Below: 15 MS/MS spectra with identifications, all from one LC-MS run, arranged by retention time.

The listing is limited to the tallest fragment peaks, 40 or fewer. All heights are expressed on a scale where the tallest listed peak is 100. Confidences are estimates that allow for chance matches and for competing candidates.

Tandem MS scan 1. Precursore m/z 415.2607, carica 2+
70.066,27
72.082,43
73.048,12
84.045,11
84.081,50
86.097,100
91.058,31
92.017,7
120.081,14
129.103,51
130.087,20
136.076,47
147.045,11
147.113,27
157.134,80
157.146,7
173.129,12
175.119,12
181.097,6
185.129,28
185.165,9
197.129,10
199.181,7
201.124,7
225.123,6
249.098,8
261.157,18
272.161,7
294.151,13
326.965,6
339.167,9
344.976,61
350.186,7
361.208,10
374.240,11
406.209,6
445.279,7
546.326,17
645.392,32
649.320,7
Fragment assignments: 147.113 (y1), 261.157 (y3), 374.240 (y4), 445.279 (y5), 546.326 (y6), 645.392 (y7), 185.129 (b2), 129.103 (y1-H2O), 130.087 (y1-NH3), 157.134 (a2), 173.129 (internal VT-CO), 201.124 (internal VT), 272.161 (internal VTA), 72.082 (imm(V)), 84.081 (imm(K-NH3)), 86.097 (imm(L/I))
Proposed peptide: AIVTAIGGK (99%)
Mods: none

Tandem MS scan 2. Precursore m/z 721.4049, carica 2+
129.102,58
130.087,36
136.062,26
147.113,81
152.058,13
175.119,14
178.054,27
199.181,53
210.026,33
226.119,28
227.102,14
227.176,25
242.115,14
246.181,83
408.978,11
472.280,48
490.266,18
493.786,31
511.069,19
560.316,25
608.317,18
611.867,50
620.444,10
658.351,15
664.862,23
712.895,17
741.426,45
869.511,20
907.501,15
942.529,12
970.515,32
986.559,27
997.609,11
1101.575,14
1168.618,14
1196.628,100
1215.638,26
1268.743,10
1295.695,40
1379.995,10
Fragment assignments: 147.113 (y1), 246.181 (y2), 472.280 (y4), 986.559 (y9), 493.786 (y9++), 1101.575 (y10), 1215.638 (y11), 608.317 (y11++), 664.862 (y12++), 227.176 (b2), 1196.628 (b11), 1295.695 (b12), 129.102 (y1-H2O), 130.087 (y1-NH3), 199.181 (a2), 712.895 (prec-NH3++), 227.102 (internal PE)
Proposed peptide: LLNDGTRVTPEVK (99%)
Mods: none

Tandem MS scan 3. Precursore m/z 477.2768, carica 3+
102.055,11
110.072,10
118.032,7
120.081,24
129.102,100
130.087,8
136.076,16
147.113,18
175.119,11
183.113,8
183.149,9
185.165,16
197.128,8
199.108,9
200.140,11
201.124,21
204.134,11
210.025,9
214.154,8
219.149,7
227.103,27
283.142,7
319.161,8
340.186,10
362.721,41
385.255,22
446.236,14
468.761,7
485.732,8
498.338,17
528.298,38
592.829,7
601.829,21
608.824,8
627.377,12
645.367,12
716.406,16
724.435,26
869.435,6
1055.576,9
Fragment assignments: 147.113 (y1), 446.236 (y5), 645.367 (y7), 716.406 (y8), 1055.576 (y11), 528.298 (y11++), 601.829 (y12++), 129.102 (y1-H2O), 130.087 (y1-NH3), 200.140 (y2-H2O), 201.124 (y2-NH3), 592.829 (y12-H2O++), 340.186 (internal PEL), 102.055 (imm(E)), 120.081 (imm(F))
Proposed peptide: KVFPELAAKGGNAK (90%)
Mods: none

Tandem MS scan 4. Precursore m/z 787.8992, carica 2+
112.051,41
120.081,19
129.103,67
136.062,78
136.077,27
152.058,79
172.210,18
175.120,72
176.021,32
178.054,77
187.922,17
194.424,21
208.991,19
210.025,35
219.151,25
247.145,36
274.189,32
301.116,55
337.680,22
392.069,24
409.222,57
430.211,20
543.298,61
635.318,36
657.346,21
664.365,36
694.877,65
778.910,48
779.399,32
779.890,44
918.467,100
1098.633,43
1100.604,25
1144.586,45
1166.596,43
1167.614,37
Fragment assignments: 175.120 (y1), 409.222 (y3), 635.318 (y5), 918.467 (y8), 694.877 (y12++), 301.116 (b3), 1144.586 (y10-NH3), 120.081 (imm(F))
Proposed peptide: GENISRPSVPESFR (90%)
Mods: none
Organism: Staphylococcus aureus

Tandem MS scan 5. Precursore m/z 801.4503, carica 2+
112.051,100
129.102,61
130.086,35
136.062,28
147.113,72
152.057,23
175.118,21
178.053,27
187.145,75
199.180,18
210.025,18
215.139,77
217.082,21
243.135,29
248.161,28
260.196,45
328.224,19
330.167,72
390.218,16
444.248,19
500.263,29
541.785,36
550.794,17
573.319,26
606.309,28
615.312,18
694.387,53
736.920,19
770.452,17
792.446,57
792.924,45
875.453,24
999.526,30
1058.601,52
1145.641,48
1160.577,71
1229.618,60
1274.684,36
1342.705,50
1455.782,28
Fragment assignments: 147.113 (y1), 390.218 (y3), 1058.601 (y9), 1145.641 (y10), 573.319 (y10++), 1274.684 (y11), 694.387 (y12++), 215.139 (b2), 328.224 (b3), 1455.782 (b13), 129.102 (y1-H2O), 130.086 (y1-NH3), 187.145 (a2), 792.446 (prec-H2O++), 792.924 (prec-NH3++), 217.082 (internal ES), 243.135 (internal LE), 330.167 (internal LES)
Proposed peptide: TILESPTDKKVGWK (90%)
Mods: none

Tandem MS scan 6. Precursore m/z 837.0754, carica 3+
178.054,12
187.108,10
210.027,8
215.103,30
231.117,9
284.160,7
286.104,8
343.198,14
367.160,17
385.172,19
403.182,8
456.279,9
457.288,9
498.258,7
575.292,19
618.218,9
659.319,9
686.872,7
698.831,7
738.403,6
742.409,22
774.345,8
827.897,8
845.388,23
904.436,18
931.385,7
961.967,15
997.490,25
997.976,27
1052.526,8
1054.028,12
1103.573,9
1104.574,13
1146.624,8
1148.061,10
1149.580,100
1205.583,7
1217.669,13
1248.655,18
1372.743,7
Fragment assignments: 738.403 (y6), 498.258 (y8++), 1052.526 (y9), 1149.580 (y10), 575.292 (y10++), 1248.655 (y11), 904.436 (y16++), 961.967 (y17++), 997.490 (y18++), 1054.028 (y19++), 1148.061 (y21++), 1205.583 (y22++), 215.103 (b2), 403.182 (b4), 456.279 (y4-H2O), 385.172 (b4-H2O), 187.108 (a2), 343.198 (internal DVK)
Proposed peptide: VDSTIADGC(cam)DVKVPGEQTYEVVK (99%)
Mods: carbamidomethylation on C9

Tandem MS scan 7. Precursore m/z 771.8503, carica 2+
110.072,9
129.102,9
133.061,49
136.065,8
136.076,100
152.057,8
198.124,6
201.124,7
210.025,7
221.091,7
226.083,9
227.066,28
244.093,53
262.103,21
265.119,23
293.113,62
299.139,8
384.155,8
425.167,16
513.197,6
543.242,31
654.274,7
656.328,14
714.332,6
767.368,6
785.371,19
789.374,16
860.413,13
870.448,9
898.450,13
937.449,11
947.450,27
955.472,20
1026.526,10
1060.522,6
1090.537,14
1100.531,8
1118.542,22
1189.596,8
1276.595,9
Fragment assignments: 133.061 (y1), 262.103 (y2), 425.167 (y3), 543.242 (b5), 656.328 (b6), 785.371 (b7), 898.450 (b8), 955.472 (b9), 1118.542 (b10), 244.093 (y2-H2O), 767.368 (b7-H2O), 1100.531 (b10-H2O), 1090.537 (a10), 221.091 (internal GY), 265.119 (internal YE-CO), 293.113 (internal YE), 384.155 (internal GYY), 513.197 (internal GYYE), 136.076 (imm(Y))
Proposed peptide: (pyro)-QTSKDLELGYYEN (99%)
Mods: cyclisation to pyroglutamate on the N-terminus
Organism: Staphylococcus aureus

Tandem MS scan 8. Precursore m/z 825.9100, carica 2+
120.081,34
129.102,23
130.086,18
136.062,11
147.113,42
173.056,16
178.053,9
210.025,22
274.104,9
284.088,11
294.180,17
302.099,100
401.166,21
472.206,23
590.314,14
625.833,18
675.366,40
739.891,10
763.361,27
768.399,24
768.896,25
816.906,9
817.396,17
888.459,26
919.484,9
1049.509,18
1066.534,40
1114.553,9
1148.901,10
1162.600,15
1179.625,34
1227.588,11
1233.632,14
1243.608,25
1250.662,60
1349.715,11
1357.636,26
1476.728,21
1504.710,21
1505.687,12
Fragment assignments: 147.113 (y1), 294.180 (y2), 763.361 (y6), 1066.534 (y8), 1179.625 (y9), 590.314 (y9++), 1250.662 (y10), 625.833 (y10++), 1349.715 (y11), 675.366 (y11++), 739.891 (y12++), 768.399 (y13++), 173.056 (b2), 302.099 (b3), 401.166 (b4), 472.206 (b5), 888.459 (b8), 1114.553 (b10), 1243.608 (b11), 1357.636 (b12), 1504.710 (b13), 129.102 (y1-H2O), 130.086 (y1-NH3), 1049.509 (y8-NH3), 1162.600 (y9-NH3), 1233.632 (y10-NH3), 284.088 (b3-H2O), 274.104 (a3), 816.906 (prec-H2O++), 817.396 (prec-NH3++), 120.081 (imm(F)), 768.896 (y13++ M+1)
Proposed peptide: DGEVALFRPEENFK (99%)
Mods: none
Organism: Staphylococcus aureus

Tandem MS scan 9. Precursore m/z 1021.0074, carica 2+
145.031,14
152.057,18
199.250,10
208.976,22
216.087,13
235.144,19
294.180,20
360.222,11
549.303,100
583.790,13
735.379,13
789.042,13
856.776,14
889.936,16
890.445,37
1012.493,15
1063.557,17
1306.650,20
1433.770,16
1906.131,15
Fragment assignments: 294.180 (y2), 549.303 (y5), 735.379 (y6), 1063.557 (y10), 1433.770 (y14), 889.936 (y17++), 235.144 (a2), 1012.493 (prec-NH3++)
Proposed peptide: VYSEEGANKSGLAWPSAFK (90%)
Mods: none

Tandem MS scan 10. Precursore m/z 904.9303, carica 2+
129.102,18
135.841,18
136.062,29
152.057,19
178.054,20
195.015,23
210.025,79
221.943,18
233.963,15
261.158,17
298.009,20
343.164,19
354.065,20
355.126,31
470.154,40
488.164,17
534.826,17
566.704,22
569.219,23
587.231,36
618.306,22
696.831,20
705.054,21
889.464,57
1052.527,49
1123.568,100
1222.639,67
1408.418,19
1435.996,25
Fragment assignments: 261.158 (y2), 618.306 (y5), 889.464 (y8), 1052.527 (y9), 1123.568 (y10), 1222.639 (y11), 488.164 (b4), 587.231 (b5), 129.102 (y1-H2O), 355.126 (b3-H2O), 470.154 (b4-H2O), 569.219 (b5-H2O), 343.164 (internal QDV)
Proposed peptide: EDQDVVAYGITDLENK (90%)
Mods: none
Organism: Staphylococcus aureus

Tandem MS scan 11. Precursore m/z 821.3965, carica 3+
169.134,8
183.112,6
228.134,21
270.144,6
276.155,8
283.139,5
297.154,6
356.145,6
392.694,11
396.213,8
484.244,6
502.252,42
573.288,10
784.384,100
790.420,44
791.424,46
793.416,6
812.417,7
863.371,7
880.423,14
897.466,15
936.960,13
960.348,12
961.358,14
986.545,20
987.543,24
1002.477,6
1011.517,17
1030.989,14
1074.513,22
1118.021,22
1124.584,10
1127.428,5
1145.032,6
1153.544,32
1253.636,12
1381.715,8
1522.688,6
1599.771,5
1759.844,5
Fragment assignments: 276.155 (y2), 502.252 (y4), 573.288 (y5), 784.384 (y7), 392.694 (y7++), 897.466 (y8), 1011.517 (y9), 1124.584 (y10), 1253.636 (y11), 1381.715 (y12), 1759.844 (y15), 880.423 (y15++), 936.960 (y16++), 1002.477 (y17++), 1030.989 (y18++), 1074.513 (y19++), 1118.021 (y20++), 1153.544 (y21++), 228.134 (b3), 863.371 (b9), 484.244 (y4-H2O), 1145.032 (y21-NH3++), 297.154 (b4-H2O), 283.139 (internal PNA), 356.145 (internal PEE)
Proposed peptide: GVASSGMIC(cam)SMKELNLPNAPEEK (99%)
Mods: carbamidomethylation on C9

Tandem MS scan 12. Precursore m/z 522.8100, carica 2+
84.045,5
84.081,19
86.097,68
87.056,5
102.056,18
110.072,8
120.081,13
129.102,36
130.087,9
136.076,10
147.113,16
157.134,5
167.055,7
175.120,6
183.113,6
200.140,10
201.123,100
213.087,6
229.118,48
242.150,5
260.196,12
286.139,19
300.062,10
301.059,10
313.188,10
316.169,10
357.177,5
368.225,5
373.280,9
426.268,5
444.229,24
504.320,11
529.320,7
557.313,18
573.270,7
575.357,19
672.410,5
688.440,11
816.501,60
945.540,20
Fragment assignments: 147.113 (y1), 260.196 (y2), 373.280 (y3), 504.320 (y4), 575.357 (y5), 688.440 (y6), 816.501 (y8), 945.540 (y9), 229.118 (b2), 286.139 (b3), 357.177 (b4), 129.102 (y1-H2O), 130.087 (y1-NH3), 201.123 (a2), 242.150 (internal GAL), 313.188 (internal GALA), 316.169 (internal LAM), 84.045 (imm(E-H2O)), 84.081 (imm(K-NH3)), 86.097 (imm(L/I)), 102.056 (imm(E))
Proposed peptide: VEGALAMILK (99%)
Mods: none
Organism: Staphylococcus aureus

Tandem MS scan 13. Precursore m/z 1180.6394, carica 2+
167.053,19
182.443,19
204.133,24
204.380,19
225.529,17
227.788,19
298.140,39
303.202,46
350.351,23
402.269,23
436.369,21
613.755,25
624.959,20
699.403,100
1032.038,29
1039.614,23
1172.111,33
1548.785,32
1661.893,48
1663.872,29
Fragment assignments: 204.133 (y2), 303.202 (y3), 402.269 (y4), 699.403 (y7), 1032.038 (y20++), 1548.785 (b15), 1661.893 (b16), 1172.111 (prec-NH3++), 298.140 (internal PAE)
Proposed peptide: ILATSGTANKLAEYDIPAEVVGK (90%)
Mods: none
Organism: Staphylococcus aureus

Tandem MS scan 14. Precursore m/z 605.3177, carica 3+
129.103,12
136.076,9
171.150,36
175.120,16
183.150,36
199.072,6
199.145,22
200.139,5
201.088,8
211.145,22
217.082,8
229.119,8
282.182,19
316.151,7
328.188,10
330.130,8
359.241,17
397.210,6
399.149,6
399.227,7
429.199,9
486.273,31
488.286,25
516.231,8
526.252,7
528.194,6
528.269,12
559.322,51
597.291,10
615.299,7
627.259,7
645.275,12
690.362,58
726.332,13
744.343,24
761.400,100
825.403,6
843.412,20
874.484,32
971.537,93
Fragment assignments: 175.120 (y1), 359.241 (y3), 488.286 (y4), 559.322 (y5), 690.362 (y6), 761.400 (y7), 874.484 (y8), 971.537 (y9), 486.273 (y9++), 199.145 (b2), 328.188 (b3), 399.227 (b4), 528.269 (b5), 615.299 (b6), 744.343 (b7), 843.412 (b8), 597.291 (b6-H2O), 726.332 (b7-H2O), 825.403 (b8-H2O), 171.150 (a2), 183.150 (internal PL-CO), 199.072 (internal ES-H2O), 201.088 (internal EA), 211.145 (internal PL), 217.082 (internal ES), 229.119 (internal VE), 282.182 (internal PLA), 316.151 (internal SEV), 330.130 (internal EAE), 429.199 (internal VEAE)
Proposed peptide: VVEAESEVPLAMAEALR (99%)
Mods: none
Organism: Staphylococcus aureus

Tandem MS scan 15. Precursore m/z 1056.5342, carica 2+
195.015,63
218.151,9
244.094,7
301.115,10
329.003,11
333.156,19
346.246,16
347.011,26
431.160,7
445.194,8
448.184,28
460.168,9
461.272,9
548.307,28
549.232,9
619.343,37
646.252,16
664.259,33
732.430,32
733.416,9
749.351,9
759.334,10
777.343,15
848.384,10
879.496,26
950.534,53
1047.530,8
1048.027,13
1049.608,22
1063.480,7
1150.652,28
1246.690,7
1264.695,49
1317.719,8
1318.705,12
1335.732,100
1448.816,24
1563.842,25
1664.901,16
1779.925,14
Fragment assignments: 218.151 (y2), 346.246 (y3), 461.272 (y4), 548.307 (y5), 619.343 (y6), 732.430 (y7), 879.496 (y8), 950.534 (y9), 1049.608 (y10), 1150.652 (y11), 1264.695 (y12), 1335.732 (y13), 1448.816 (y14), 1563.842 (y15), 1664.901 (y16), 1779.925 (y17), 333.156 (b3), 448.184 (b4), 549.232 (b5), 664.259 (b6), 777.343 (b7), 848.384 (b8), 1063.480 (b10), 1246.690 (y12-H2O), 1317.719 (y13-H2O), 1318.705 (y13-NH3), 431.160 (b4-NH3), 646.252 (b6-H2O), 759.334 (b7-H2O), 749.351 (a7), 1047.530 (prec-H2O++), 1048.027 (prec-NH3++), 244.094 (internal QD), 301.115 (internal GQD), 445.194 (internal DTDI), 460.168 (internal QDTD)
Proposed peptide: FGQDTDIANTVAFLASDKAK (99%)
Mods: none
Organism: Staphylococcus aureus

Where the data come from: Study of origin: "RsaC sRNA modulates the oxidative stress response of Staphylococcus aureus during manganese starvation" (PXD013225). Biological source: Staphylococcus aureus. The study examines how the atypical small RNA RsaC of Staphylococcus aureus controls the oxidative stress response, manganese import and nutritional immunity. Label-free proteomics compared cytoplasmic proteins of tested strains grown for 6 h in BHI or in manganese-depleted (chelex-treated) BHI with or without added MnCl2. Experimental condition: material: cytoplasmic proteins; method: label-free nanoLC-MS/MS. Proteins were digested with trypsin.